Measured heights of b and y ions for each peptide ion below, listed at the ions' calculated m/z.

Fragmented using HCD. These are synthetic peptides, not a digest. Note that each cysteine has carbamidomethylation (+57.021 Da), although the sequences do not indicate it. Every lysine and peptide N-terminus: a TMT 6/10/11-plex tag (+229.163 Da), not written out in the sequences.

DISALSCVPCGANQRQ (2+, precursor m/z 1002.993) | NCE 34
147.0764|9% (y1)
303.1775|6% (y2)
345.1971|100% (b1)
431.2361|5% (y3)
458.2812|32% (b2)
545.3132|40% (b3)
616.3503|55% (b4)
673.3376|7% (y6)
729.4344|41% (b5)
816.4664|17% (b6)
833.3683|7% (y7)
929.9587|15% (b15 2+)
930.4210|76% (y8)
976.4971|32% (b7)
1029.4894|15% (y9)
1075.5656|30% (b8)
1189.5201|13% (y10)
1276.5521|28% (y11)
1332.6489|4% (b10)
1389.6704|18% (b11)
1460.6733|14% (y13)
1547.7053|23% (y14)
1660.7894|14% (y15)

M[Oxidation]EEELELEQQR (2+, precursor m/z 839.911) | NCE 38
175.1190|100% (y1)
303.1775|21% (y2)
377.2056|14% (b1)
431.2361|77% (y3)
506.2482|5% (b2)
560.2787|13% (y4)
635.2908|4% (b3)
673.3628|48% (y5)
764.3334|12% (b4)
802.4053|14% (y6)
877.4175|6% (b5)
915.4894|26% (y7)
1006.4600|12% (b6)
1044.5320|16% (y8)
1119.5441|2% (b7)
1173.5746|15% (y9)
1248.5867|2% (b8)
1302.6172|15% (y10)

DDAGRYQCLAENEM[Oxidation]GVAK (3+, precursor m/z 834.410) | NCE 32
345.1971|27% (b1)
372.6955|12% (b5 2+)
376.2757|57% (y1)
447.3128|100% (y2)
454.2272|3% (b6 2+)
460.2241|88% (b2)
518.2565|11% (b7 2+)
531.2612|8% (b3)
546.3813|23% (y3)
597.3053|3% (y9 2+)
598.2718|18% (b8 2+)
603.4027|75% (y4)
654.8138|27% (b9 2+)
690.3324|36% (b10 2+)
750.4381|22% (y5)
754.8537|83% (b11 2+)
797.8920|17% (y12 2+)
811.8752|53% (b12 2+)
876.3964|84% (b13 2+)
879.4807|10% (y6)
949.9141|16% (b14 2+)
978.4249|10% (b15 2+)
993.5236|9% (y7)
1021.5035|22% (y16 2+)
1027.9591|17% (b16 2+)
1063.4777|8% (b17 2+)
1079.0170|7% (y17 2+)

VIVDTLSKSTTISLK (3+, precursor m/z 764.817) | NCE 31
329.2386|72% (b1)
376.2757|38% (y1)
442.3227|35% (b2)
489.3598|13% (y2)
541.3911|21% (b3)
576.3918|41% (y3)
656.4180|62% (b4)
657.9235|37% (b8 2+)
668.4342|13% (y8 2+)
689.4759|20% (y4)
701.4395|28% (b9 2+)
711.9503|24% (y9 2+)
751.9633|25% (b10 2+)
757.4657|8% (b5)
768.4922|10% (y10 2+)
790.5236|18% (y5)
802.4872|32% (b11 2+)
819.0161|100% (y11 2+)
859.0292|28% (b12 2+)
870.5498|8% (b6)
876.5296|32% (y12 2+)
891.5712|15% (y6)
902.5452|19% (b13 2+)
926.0638|46% (y13 2+)
957.5818|6% (b7)
959.0873|10% (b14 2+)
978.6033|21% (y7)
982.6058|82% (y14 2+)
1422.8932|2% (y9)

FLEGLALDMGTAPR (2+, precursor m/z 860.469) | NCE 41
175.1190|18% (y1)
272.1717|22% (y2)
343.2088|9% (y3)
377.2386|61% (b1)
444.2565|3% (y4)
490.3227|25% (b2)
501.2780|8% (y5)
619.3653|26% (b3)
632.3185|100% (y6)
676.3867|35% (b4)
747.3454|6% (y7)
789.4708|33% (b5)
860.5079|46% (b6)
931.4666|9% (y9)
973.5920|6% (b7)
1044.5507|4% (y10)
1088.6189|25% (b8)
1101.5721|19% (y11)
1219.6594|2% (b9)
1230.6147|10% (y12)
1276.6809|3% (b10)
1343.6987|11% (y13)
1377.7285|1% (b11)

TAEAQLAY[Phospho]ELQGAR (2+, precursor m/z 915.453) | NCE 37
175.1190|88% (y1)
246.1561|19% (y2)
303.1775|54% (y3)
331.2179|91% (b1)
402.2550|62% (b2)
431.2361|29% (y4)
531.2976|100% (b3)
544.3202|46% (y5)
602.3347|48% (b4)
673.3628|9% (y6)
730.3933|81% (b5)
843.4774|40% (b6)
914.5145|31% (b7)
987.4296|18% (y8)
1100.5135|14% (y9)
1157.5441|8% (b8)
1228.5721|2% (y10)
1286.5867|9% (b9)
1299.6093|15% (y11)
1399.6708|4% (b10)
1428.6519|4% (y12)
1499.6890|7% (y13)
1527.7294|2% (b11)
1584.7509|2% (b12)
1655.7880|6% (b13)

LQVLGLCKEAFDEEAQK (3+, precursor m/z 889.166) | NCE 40
343.2543|67% (b1)
376.2757|52% (y1)
471.3128|100% (b2)
504.3343|22% (y2)
570.3813|52% (b3)
575.3714|31% (y3)
683.4653|30% (b4)
685.9333|5% (b8 2+)
704.4140|15% (y4)
740.4868|28% (b5)
750.4547|16% (b9 2+)
785.9732|7% (b10 2+)
826.9484|3% (y10 2+)
833.4566|29% (y5)
853.5709|15% (b6)
859.5074|3% (b11 2+)
906.9637|4% (y11 2+)
917.0209|17% (b12 2+)
948.4836|14% (y6)
963.5058|2% (y12 2+)
981.5422|6% (b13 2+)
992.0165|7% (y13 2+)
1013.6015|6% (b7)
1046.0635|7% (b14 2+)
1048.5586|6% (y14 2+)
1081.5820|3% (b15 2+)
1095.5520|12% (y7)
1098.0928|3% (y15 2+)
1145.6113|2% (b16 2+)
1162.1221|3% (y16 2+)
1166.5891|14% (y8)
1295.6317|6% (y9)
1652.8895|1% (y10)

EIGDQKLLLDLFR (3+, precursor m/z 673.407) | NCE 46
175.1190|83% (y1)
322.1874|8% (y2)
359.2128|74% (b1)
435.2714|100% (y3)
472.2969|17% (b2)
529.3184|14% (b3)
550.2984|10% (y4)
565.3345|45% (b6 2+)
621.8765|32% (b7 2+)
644.3453|73% (b4)
663.3824|16% (y5)
678.4186|16% (b8 2+)
687.9371|6% (y9 2+)
734.9606|5% (b9 2+)
772.4039|13% (b5)
776.4665|12% (y6)
792.4741|29% (b10 2+)
889.5505|18% (y7)

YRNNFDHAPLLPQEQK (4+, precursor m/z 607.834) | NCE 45
275.1710|1% (b2 2+)
376.2757|25% (y1)
389.2139|2% (b4 2+)
392.8631|5% (b7 3+)
416.5421|1% (b8 3+)
429.7478|2% (y5 2+)
462.7481|2% (b5 2+)
504.3343|14% (y2)
520.2616|100% (b6 2+)
549.3347|1% (b2)
588.7910|41% (b7 2+)
624.3096|20% (b8 2+)
633.3769|17% (y3)
672.8359|5% (b9 2+)
729.3780|2% (b10 2+)
761.4355|6% (y4)
777.4205|1% (b4)
858.4882|8% (y5)
924.4889|2% (b5)
1039.5159|14% (b6)
1176.5748|2% (b7)

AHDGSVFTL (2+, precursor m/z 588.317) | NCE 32
132.1019|7% (y1)
233.1496|50% (y2)
301.2073|3% (b1)
305.6609|18% (b4 2+)
349.1770|100% (b5 2+)
380.2180|6% (y3)
398.7112|86% (b6 2+)
438.2662|7% (b2)
472.2454|30% (b7 2+)
522.7692|12% (b8 2+)
553.2932|13% (b3)
610.3146|8% (b4)
697.3467|43% (b5)
796.4151|60% (b6)
943.4835|21% (b7)

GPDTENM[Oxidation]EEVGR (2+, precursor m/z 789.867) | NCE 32
175.1190|15% (y1)
287.1917|31% (b1)
331.2088|31% (y3)
460.2514|23% (y4)
499.2714|100% (b3)
729.3616|23% (b5)
843.4046|15% (b6)
850.3723|8% (y7)
1080.4626|38% (y9)
1119.4825|8% (b8)
1248.5251|15% (b9)
1292.5424|8% (y11)

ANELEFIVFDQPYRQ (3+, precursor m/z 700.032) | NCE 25
147.0764|10% (y1)
303.1775|15% (y2)
466.2408|4% (y3)
477.2274|9% (y7 2+)
526.7616|7% (y8 2+)
544.2928|9% (b3)
563.2936|79% (y4)
657.3769|14% (b4)
691.3522|34% (y5)
786.4195|84% (b5)
806.3792|44% (y6)
933.4879|100% (b6)
953.4476|83% (y7)
976.5094|15% (b14 2+)
1046.5720|48% (b7)
1052.5160|53% (y8)
1145.6404|30% (b8)
1165.6000|5% (y9)

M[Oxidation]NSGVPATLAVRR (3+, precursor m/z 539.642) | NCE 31
175.1190|45% (y1)
215.6479|1% (y3 2+)
251.1664|2% (y4 2+)
307.7085|7% (y5 2+)
331.2201|2% (y2)
358.2323|11% (y6 2+)
377.2056|4% (b1)
430.2885|8% (y3)
442.2773|100% (y8 2+)
491.2485|2% (b2)
491.8115|2% (y9 2+)
501.3256|18% (y4)
520.3222|2% (y10 2+)
563.8382|4% (y11 2+)
614.4097|11% (y5)
620.8597|16% (y12 2+)
635.3020|35% (b4)
715.4573|12% (y6)
721.9030|28% (b12 2+)
734.3704|69% (b5)
786.4944|6% (y7)
883.5472|24% (y8)
902.4603|2% (b7)
1003.5080|2% (b8)

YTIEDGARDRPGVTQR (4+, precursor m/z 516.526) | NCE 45
175.1190|76% (y1)
202.6162|1% (y3 2+)
303.1775|16% (y2)
329.1876|7% (y6 2+)
362.2039|2% (y9 3+)
385.8829|2% (y10 3+)
393.2336|73% (b1)
404.2252|38% (y3)
404.8900|32% (y11 3+)
407.2381|24% (y7 2+)
443.2324|4% (y12 3+)
464.7516|15% (y8 2+)
494.2812|100% (b2)
503.2936|12% (y4)
557.6238|2% (y15 3+)
560.3151|27% (y5)
568.3009|4% (b8 2+)
606.8314|4% (y11 2+)
607.3653|25% (b3)
625.8144|6% (b9 2+)
657.3679|58% (y6)
664.3449|2% (y12 2+)
728.8662|1% (y13 2+)
736.4079|14% (b4)
813.4689|2% (y7)
851.4348|20% (b5)
908.4563|3% (b6)
979.4934|2% (b7)
1135.5945|1% (b8)
1250.6215|1% (b9)